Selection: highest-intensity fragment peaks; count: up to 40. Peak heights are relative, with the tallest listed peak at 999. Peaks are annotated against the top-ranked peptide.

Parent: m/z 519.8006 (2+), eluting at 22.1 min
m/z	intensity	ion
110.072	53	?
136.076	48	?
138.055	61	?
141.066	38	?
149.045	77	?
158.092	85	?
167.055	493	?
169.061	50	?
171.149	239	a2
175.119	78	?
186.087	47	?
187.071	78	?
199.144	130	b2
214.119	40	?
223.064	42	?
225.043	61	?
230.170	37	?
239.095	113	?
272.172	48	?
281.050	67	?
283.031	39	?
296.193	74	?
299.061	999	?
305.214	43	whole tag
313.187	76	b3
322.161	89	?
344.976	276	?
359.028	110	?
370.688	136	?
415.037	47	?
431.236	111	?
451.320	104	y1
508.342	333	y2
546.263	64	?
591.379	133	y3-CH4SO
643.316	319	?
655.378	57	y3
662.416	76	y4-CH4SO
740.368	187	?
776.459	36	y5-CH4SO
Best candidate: VVNAM[Oxidation]GK[TMTpro]
ID confidence: almost certain, 99%
Formula: C38[13C]7H80N10[15N]2O13S; Precursor mass error: +0.2 ppm; Bond coverage: 5 of 6; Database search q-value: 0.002; Species: Homo sapiens; Measured neutral mass: 1037.587 Da; Order not fixed by the main ion series: none

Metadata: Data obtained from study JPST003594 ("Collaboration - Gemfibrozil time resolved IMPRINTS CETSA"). The sample under study is from Homo sapiens. Cleavage enzyme: trypsin. Acquired on Q Exactive with HCD.